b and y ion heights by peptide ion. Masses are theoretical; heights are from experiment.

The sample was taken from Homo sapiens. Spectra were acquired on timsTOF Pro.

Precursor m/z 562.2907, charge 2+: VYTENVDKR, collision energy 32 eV
```
263.139 (69%) [b2]
303.214 (96%) [y2]
364.187 (50%) [b3]
418.241 (32%) [y3]
517.309 (58%) [y4]
631.352 (100%) [y5]
760.395 (59%) [y6]
861.442 (87%) [y7]
1024.506 (65%) [y8]
```

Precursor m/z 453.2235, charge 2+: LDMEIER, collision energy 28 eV
```
229.118 (25%) [b2]
417.246 (23%) [y3]
546.288 (35%) [y4]
677.329 (57%) [y5]
792.356 (100%) [y6]
```

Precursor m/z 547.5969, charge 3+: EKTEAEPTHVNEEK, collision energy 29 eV
```
378.188 (100%) [y6++]
477.238 (48%) [y8++]
618.309 (36%) [y5]
692.323 (65%) [y12++]
856.416 (57%) [y7]
953.469 (71%) [y8]
1082.511 (28%) [y9]
```

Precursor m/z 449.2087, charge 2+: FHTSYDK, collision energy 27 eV
```
285.135 (54%) [b2]
386.182 (59%) [b3]
425.203 (65%) [y3]
473.214 (50%) [b4]
512.235 (27%) [y4]
613.283 (100%) [y5]
750.342 (60%) [y6]
```

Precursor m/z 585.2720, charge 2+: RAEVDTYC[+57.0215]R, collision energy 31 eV
```
335.150 (38%) [y2]
357.188 (18%) [b3]
456.257 (45%) [b4]
498.213 (26%) [y3]
571.283 (100%) [b5]
599.261 (99%) [y4]
672.331 (89%) [b6]
714.288 (36%) [y5]
813.356 (24%) [y6]
835.394 (29%) [b7]
942.399 (37%) [y7]
995.425 (29%) [b8]
1013.436 (28%) [y8]
```

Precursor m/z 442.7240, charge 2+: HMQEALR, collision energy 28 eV
```
269.107 (29%) [b2]
359.240 (29%) [y3]
488.283 (17%) [y4]
526.208 (23%) [b4]
597.245 (25%) [b5]
616.341 (37%) [y5]
710.329 (14%) [b6]
747.382 (100%) [y6]
```

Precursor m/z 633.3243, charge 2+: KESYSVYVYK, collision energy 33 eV
```
258.145 (15%) [b2]
310.176 (58%) [y2]
345.177 (18%) [b3]
409.245 (47%) [y3]
508.240 (11%) [b4]
572.308 (35%) [y4]
595.272 (24%) [b5]
671.376 (23%) [y5]
694.341 (80%) [b6]
758.408 (43%) [y6]
857.404 (74%) [b7]
921.472 (28%) [y7]
956.472 (100%) [b8]
1008.504 (40%) [y8]
1119.536 (9%) [b9]
1137.546 (61%) [y9]
```